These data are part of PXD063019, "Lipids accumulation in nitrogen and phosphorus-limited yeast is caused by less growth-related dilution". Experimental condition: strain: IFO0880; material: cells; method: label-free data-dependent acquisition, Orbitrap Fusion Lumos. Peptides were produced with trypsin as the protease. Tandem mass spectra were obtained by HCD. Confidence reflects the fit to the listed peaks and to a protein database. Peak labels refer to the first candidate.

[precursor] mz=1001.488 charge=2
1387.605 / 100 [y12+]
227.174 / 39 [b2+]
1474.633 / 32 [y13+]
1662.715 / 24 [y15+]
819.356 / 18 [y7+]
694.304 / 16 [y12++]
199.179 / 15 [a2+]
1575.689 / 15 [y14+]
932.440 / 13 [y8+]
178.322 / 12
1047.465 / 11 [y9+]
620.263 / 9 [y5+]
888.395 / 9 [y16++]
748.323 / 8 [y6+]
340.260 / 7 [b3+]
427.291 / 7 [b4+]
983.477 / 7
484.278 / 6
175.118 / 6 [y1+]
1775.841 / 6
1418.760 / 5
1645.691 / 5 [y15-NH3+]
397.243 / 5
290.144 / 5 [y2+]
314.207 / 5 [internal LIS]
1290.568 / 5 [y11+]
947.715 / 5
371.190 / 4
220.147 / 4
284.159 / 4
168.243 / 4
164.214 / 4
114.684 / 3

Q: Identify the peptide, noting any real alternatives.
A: LLISTSPNEDLAQSNEDR
How sure: 0.99
Lower-ranked matches: none close